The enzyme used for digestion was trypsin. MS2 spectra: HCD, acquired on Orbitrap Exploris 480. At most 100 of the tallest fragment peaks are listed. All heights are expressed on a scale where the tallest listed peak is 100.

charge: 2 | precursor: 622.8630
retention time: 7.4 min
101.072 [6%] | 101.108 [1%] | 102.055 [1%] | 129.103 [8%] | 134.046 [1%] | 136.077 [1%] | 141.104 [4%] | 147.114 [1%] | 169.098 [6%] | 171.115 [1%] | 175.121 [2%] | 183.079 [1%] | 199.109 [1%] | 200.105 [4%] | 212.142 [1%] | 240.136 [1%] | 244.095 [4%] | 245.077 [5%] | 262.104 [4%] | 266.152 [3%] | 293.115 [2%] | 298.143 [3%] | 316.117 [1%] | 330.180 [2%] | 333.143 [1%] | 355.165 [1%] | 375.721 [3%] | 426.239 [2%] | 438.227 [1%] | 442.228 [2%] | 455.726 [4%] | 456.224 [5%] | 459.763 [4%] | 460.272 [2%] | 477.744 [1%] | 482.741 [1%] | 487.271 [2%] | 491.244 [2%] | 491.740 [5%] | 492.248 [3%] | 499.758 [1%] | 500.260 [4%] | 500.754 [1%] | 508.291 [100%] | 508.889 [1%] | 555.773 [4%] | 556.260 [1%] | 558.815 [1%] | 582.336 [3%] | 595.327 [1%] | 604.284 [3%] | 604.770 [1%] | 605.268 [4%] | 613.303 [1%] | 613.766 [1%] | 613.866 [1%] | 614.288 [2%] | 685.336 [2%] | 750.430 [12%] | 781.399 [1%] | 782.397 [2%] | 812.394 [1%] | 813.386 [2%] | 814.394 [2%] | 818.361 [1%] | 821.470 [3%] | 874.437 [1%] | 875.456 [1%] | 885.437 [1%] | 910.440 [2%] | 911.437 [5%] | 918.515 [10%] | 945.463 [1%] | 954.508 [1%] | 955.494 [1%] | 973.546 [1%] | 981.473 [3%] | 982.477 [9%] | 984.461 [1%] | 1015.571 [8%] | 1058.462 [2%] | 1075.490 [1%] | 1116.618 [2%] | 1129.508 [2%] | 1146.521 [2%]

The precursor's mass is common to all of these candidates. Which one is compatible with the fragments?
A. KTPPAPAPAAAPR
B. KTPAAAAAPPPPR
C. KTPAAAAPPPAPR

Choice A, KTPPAPAPAAAPR.

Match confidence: 99%
Identified fragments: 175.12 = y1+, 582.34 = y6+, 750.43 = y8+, 375.72 = y8++, 821.47 = y9+, 918.52 = y10+, 459.76 = y10++, 1015.57 = y11+, 508.29 = y11++, 1116.62 = y12+, 558.82 = y12++, 973.55 = b11+, 487.27 = b11++, 212.14 = b2-H2O+, 101.11 = a1+, 141.10 = internal PA-CO, 169.10 = internal PA, 171.12 = internal TP-CO, 199.11 = internal TP, 240.14 = internal APA, 266.15 = internal PPA